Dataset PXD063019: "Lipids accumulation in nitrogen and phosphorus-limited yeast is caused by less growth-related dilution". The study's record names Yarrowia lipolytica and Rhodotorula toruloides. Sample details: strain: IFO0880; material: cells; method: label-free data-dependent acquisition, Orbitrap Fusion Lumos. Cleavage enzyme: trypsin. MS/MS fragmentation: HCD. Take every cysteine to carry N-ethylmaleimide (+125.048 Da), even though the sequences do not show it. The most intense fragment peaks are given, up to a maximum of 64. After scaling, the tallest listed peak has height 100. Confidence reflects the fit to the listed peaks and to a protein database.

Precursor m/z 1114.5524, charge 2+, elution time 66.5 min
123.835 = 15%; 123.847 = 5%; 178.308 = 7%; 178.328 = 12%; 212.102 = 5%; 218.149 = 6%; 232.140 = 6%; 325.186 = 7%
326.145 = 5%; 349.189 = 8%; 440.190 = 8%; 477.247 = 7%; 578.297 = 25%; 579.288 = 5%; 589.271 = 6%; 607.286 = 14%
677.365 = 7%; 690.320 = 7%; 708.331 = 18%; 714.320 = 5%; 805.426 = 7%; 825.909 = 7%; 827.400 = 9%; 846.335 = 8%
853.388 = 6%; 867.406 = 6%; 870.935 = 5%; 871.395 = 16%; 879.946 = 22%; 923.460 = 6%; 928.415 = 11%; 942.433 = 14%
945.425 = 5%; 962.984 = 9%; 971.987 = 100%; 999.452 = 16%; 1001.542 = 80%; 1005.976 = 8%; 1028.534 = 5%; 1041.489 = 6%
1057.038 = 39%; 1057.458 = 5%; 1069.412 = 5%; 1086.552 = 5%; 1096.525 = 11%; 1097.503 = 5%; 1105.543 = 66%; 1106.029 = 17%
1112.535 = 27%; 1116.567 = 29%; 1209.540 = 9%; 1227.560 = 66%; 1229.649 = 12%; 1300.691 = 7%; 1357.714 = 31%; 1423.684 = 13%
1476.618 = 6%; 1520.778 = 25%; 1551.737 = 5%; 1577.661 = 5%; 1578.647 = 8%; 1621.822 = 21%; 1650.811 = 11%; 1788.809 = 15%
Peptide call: DGLPSHTYGALDPVQVTQMAK [99%]
PTMs: none | Formula: C97H154N26O32S | Share of listed intensity explained: 82% | Bonds covered: 19 of 20 | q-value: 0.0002 | Precursor neutral mass: 2227.090 Da | Residues whose order the peaks leave open: P13-V14
Peak assignments:
218.149,y2
325.186,int PVQ
349.189,y3
477.247,y4
578.297,y5
579.288,a6
589.271,b6-H2O
607.286,b6
677.365,y6
690.320,b7-H2O
708.331,b7
805.426,y7
825.909,b16²⁺
853.388,b8-H2O
870.935,y16-H2O²⁺
871.395,b8
879.946,y16²⁺
923.460,y17²⁺
928.415,b9
962.984,y18-H2O²⁺
971.987,y18²⁺
999.452,b10
1001.542,y9
1005.976,b19²⁺
1028.534,y19²⁺
1041.489,b20²⁺
1057.038,y20²⁺
1105.543,parent-H2O²⁺
1106.029,parent-NH3²⁺
1112.535,b11
1116.567,y10
1209.540,b12-H2O
1227.560,b12
1229.649,y11
1300.691,y12
1357.714,y13
1423.684,b14
1520.778,y14
1551.737,b15
1621.822,y15
1650.811,b16
Probably co-isolated: NPNNPLTDDTTVVACAEDGR [z=2] - b2 212.102, y2 232.140, b3 326.145, b4 440.190, y7 846.335, y13 1476.618